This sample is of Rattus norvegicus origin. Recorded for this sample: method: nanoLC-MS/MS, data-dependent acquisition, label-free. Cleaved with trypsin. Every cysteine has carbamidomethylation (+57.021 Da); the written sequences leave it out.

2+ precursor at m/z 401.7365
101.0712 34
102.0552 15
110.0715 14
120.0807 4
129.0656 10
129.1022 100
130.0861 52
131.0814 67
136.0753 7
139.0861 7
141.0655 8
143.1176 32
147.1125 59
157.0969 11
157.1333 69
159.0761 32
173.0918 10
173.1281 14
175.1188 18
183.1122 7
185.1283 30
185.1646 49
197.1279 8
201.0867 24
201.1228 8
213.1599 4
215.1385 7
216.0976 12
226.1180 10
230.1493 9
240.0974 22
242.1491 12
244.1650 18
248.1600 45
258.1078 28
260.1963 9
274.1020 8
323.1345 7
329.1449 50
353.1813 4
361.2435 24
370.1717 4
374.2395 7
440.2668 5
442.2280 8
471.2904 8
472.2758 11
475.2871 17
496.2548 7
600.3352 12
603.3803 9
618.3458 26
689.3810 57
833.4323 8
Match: LAEQLTK, 95%
Formula: C35H63N9O12; Error: -1.5 ppm; Explained intensity: 54%; Cleavages seen: 5 of 6; Taxon: Rattus norvegicus; Observed mass: 801.458 Da
Annotated peaks:
y1+: 147.1125
y2+: 248.1600
y3+: 361.2435
y5+: 618.3458
y6+: 689.3810
b2+: 185.1283
b4+: 442.2280
y1-H2O+: 129.1022
y1-NH3+: 130.0861
y2-H2O+: 230.1493
y4-H2O+: 471.2904
y4-NH3+: 472.2758
y5-H2O+: 600.3352
a2+: 157.1333
int. AEQ: 329.1449
Q immonium: 101.0712
E immonium: 102.0552